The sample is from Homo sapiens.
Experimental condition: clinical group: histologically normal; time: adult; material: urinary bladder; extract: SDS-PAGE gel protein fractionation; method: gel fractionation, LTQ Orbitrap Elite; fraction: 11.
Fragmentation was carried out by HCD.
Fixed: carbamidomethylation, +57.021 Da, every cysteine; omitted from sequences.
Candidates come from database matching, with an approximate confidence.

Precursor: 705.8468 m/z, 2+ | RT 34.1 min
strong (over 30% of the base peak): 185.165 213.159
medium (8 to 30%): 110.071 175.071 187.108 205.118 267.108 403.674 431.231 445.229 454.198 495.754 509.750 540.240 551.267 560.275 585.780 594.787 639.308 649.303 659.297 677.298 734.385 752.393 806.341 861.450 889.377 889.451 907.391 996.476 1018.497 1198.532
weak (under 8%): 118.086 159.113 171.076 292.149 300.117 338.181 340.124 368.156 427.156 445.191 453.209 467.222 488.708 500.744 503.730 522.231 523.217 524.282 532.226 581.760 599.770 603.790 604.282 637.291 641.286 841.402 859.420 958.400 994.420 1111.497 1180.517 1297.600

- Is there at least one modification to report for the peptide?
  The answer is yes: deamidation on N4.

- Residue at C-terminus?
  That is valine (V).

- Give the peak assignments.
  118.086 y1 | 205.118 y2 | 292.149 y3 | 659.297 y6 | 859.420 y8 | 996.476 y9 | 1111.497 y10 | 1198.532 y11 | 599.770 y11²⁺ | 1297.600 y12 | 649.303 y12²⁺ | 213.159 b2 | 639.308 b6 | 752.393 b7 | 889.451 b8 | 445.229 b8²⁺ | 1018.497 b9 | 509.750 b9²⁺ | 560.275 b10²⁺ | 603.790 b11²⁺ | 187.108 y2-H2O | 641.286 y6-H2O | 841.402 y8-H2O | 1180.517 y11-H2O | 734.385 b7-H2O | 500.744 b9-H2O²⁺ | 551.267 b10-H2O²⁺ | 594.787 b11-H2O²⁺ | 185.165 a2 | 175.071 internal-SS | 267.108 internal-HE | 338.181 internal-HSL | 340.124 internal-SN[Deamidated]H | 368.156 internal-HET | 427.156 internal-SN[Deamidated]HS | 453.209 internal-N[Deamidated]HSL | 467.222 internal-SLHE | 110.071 H immonium

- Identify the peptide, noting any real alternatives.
  LVSN[Deamidated]HSLHETSSV
Confidence in the match: 99%

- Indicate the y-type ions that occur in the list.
  y1, y2, y3, y6, y8, y9, y10, y11 and y12.

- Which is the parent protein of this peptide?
  Filamin-A (FLNA, P21333), residues 2521 to 2533.

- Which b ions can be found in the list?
  b2, b6, b7, b8, b9, b10 and b11.